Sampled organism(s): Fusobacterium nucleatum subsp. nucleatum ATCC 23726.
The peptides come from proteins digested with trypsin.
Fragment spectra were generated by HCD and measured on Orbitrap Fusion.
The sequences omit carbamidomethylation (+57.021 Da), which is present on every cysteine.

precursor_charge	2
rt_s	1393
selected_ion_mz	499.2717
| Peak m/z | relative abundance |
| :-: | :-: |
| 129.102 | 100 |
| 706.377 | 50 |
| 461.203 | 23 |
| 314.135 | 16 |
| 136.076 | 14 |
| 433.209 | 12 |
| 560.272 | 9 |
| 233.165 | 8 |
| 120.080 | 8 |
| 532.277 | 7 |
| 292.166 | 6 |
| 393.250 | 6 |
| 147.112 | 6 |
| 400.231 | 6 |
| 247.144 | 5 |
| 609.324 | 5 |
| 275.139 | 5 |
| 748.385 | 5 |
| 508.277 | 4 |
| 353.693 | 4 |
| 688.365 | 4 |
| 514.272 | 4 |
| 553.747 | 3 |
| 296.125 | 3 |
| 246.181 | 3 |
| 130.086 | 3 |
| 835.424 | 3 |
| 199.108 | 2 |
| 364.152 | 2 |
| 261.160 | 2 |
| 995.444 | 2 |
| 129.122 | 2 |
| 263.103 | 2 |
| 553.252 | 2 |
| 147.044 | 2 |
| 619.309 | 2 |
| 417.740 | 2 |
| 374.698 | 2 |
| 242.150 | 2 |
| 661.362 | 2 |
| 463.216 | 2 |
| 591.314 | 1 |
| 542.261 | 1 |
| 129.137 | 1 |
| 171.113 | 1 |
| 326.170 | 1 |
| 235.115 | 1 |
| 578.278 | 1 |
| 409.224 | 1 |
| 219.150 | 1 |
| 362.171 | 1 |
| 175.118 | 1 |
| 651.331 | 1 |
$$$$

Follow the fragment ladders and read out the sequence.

The precursor is at m/z 499.2717, its charge is 2+, and its neutral mass is 996.529 Da.

y ladder from the C-terminus, baseline water + proton = 19.018:
y1 147.112: +128.094 = K
y2 246.181: +99.069 = V
y3 393.250: +147.069 = F
y4 508.277: +115.027 = D
y5 609.324: +101.047 = T
y6 706.377: +97.053 = P
MH+ exceeds the last y ion by 291.16, corresponding to a gap that fits K + Y (order open)

That gives [291.16]PTDFVK; these steps do not settle the rest.

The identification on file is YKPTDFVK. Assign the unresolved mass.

YK weighs 291.158, for the gap of 291.16.
The whole peptide comes to 996.528 Da, against 996.529 measured.

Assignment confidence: high, 99%
Assigned peaks: 129.102: y1-H2O; 706.377: y6; 461.203: int PTDF; 314.135: int PTD; 136.076: Imm-Y; 560.272: int PTDFV; 120.080: Imm-F; 292.166: b2; 393.250: y3; 147.112: y1; 609.324: y5; 275.139: b2-NH3; 508.277: y4; 353.693: y6^2; 688.365: y6-H2O; 296.125: int PTD-H2O; 246.181: y2; 130.086: y1-NH3; 364.152: int TDF; 417.740: y7^2; 463.216: int TDFV; 591.314: y5-H2O; 409.224: y7-NH3^2; 362.171: int DFV